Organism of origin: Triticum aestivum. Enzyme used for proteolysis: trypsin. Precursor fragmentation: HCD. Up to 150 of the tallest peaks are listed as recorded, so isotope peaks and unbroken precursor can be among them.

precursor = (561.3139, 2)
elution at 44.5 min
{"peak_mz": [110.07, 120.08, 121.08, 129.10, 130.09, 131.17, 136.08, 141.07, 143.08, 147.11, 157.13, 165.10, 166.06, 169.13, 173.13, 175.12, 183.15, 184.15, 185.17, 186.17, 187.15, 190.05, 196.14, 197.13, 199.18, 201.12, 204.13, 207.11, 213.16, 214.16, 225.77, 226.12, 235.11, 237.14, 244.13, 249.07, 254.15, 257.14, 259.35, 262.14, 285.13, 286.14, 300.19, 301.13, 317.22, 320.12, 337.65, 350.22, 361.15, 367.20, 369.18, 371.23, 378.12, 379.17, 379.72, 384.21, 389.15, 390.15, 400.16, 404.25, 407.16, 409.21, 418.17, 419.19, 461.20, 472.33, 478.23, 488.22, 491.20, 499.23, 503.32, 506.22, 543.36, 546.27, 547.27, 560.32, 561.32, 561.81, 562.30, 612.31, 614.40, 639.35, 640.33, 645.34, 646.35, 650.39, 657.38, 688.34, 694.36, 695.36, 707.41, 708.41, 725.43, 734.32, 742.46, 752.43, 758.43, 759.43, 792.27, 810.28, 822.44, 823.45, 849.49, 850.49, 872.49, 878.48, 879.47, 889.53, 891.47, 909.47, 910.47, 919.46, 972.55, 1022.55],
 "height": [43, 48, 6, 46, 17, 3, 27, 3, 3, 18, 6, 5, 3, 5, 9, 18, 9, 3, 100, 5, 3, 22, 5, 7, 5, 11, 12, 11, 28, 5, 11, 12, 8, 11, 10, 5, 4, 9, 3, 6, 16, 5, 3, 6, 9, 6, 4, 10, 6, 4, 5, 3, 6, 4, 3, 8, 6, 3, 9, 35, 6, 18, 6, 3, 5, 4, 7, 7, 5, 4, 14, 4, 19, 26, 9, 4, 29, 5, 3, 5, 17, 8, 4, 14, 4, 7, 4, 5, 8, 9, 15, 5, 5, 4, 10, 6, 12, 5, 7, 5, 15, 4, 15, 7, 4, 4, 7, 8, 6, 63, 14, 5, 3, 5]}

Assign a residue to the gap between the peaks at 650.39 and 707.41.
Taking the difference yields 57.02, in agreement with glycine (G), residue mass 57.02.

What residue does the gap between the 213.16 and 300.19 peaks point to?
That is a gap of 87.03, so it matches serine (S) (residue mass 87.03).

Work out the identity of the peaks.
  147.11 y1
  204.13 y2
  317.22 y3
  404.25 y4
  503.32 y5
  650.39 y6
  707.41 y7
  822.44 y8
  909.47 y9
  1022.55 y10
  213.16 b2
  300.19 b3
  129.10 y1-H2O
  130.09 y1-NH3
  891.47 y9-H2O
  185.17 a2
  561.32 prec++
  320.12 internal-N(deam)GF
  407.16 internal-SN(deam)GF
  120.08 F immonium
  121.08 F immonium iso1
  186.17 a2 iso1

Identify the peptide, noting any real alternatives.
VLSN(deam)GFVSLGK, 99%

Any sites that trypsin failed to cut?
No missed cleavages.

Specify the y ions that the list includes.
y1, y2, y3, y4, y5, y6, y7, y8, y9 and y10.

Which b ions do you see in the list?
b2 and b3.

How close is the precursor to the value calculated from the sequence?
Calc. m/z 561.3137, error +0.4 ppm.